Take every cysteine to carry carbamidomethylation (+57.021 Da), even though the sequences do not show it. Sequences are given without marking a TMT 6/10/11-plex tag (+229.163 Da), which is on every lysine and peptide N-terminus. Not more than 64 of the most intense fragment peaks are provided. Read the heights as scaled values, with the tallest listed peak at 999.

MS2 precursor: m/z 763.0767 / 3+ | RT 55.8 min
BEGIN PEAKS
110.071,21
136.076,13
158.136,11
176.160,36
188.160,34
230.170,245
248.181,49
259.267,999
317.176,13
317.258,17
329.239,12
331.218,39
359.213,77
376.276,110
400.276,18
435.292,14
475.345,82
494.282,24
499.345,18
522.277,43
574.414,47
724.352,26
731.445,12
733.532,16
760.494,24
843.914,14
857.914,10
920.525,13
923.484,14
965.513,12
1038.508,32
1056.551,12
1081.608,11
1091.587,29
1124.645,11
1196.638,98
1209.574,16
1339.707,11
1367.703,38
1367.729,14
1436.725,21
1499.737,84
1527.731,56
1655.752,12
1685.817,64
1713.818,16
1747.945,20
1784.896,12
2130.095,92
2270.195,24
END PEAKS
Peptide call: EYW[+15.9949]KDGNCWVVK (90%)
Mods: oxidation on W3; Molecular formula: C97[13C]12H162N21[15N]3O27S; Calculated mass: 2286.2076 Da; Intensity explained: 43%; Backbone bonds with an ion: 10 of 11; Protein: Spore coat protein G (cotG, P39801); Species: Bacillus subtilis; Order not shown by the fragments: G6-N7
Peak identities: [(230.170, "tag ion"), (376.276, "y1"), (1196.638, "b5"), (1499.737, "a8"), (475.345, "y2"), (359.213, "b1"), (1685.817, "a9"), (1527.731, "b8"), (574.414, "y3"), (522.277, "b2"), (331.218, "a1"), (1367.703, "b7"), (1091.587, "y7"), (724.352, "b3"), (760.494, "y4"), (494.282, "a2"), (1747.945, "y10-H2O"), (1713.818, "b9"), (136.076, "immonium Y"), (920.525, "y5"), (1339.707, "a7"), (1081.608, "b4")]

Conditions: Taxonomy: Bacillus subtilis PY79. Conditions of this sample: strain: PY79; material: mature spores; extract: high pH reversed-phase peptide fraction; fraction: 5. The protein sample was treated with trypsin for digestion. Spectra were acquired on Orbitrap Fusion.